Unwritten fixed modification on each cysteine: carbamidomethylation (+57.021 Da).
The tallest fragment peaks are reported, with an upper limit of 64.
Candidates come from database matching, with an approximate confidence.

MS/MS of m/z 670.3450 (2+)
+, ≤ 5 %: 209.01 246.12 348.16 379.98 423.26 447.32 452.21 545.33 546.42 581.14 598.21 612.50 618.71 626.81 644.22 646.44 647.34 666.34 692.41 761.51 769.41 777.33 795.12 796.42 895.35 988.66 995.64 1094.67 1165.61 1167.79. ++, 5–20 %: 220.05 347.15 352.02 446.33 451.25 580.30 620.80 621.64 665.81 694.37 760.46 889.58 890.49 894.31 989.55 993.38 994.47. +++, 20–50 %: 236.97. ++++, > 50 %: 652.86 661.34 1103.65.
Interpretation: VHDVENTVVTAR
Confidence: almost certain, 99%
Molecular formula: C56H94N18O20 | Theoretical neutral mass: 1338.6892 Da | Precursor error: -10.2 ppm | Share of listed intensity explained: 67% | Cleavages seen: 11 of 11 | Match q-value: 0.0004 | From protein: Dihydropteroate synthase (dsmv_3254, S7TBY9) | Organism: Desulfococcus multivorans | Order taken from the database: none
Matched peaks: 236.97 b2, 246.12 y2, 347.15 y3, 423.26 a4, 446.33 y4, 447.32 y4 13C, 451.25 b4, 545.33 y5, 580.30 b5, 620.80 y11(2+), 646.44 y6, 661.34 p-H2O(2+), 666.34 a6, 694.37 b6, 760.46 y7, 761.51 y7 13C, 777.33 b7-H2O, 889.58 y8, 894.31 b8, 895.35 b8 13C, 988.66 y9, 993.38 b9, 994.47 b9 13C, 1094.67 b10, 1103.65 y10, 1165.61 b11

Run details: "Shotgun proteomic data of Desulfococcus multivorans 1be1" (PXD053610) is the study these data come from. The biological material was derived from Desulfococcus multivorans DSM 2059. Proteogenomic study of how Desulfobacteraceae sulfate-reducing bacteria achieve nutritional versatility. Desulfococcus multivorans 1be1 was grown on many single substrates (17 conditions), and whole-cell soluble proteomes from three biological replicates per substrate were profiled by shotgun LC-MS/MS to find substrate-specific and constitutive proteins. Experimental condition: strain: 1be1 (DSM 2059); material: cells; extract: whole-cell lysate, tryptic digest (soluble proteins, shotgun). Digestion of the proteins employed trypsin. The instrument was Bruker Daltonics amaZon series. Fragment tolerance: 0.5 m/z.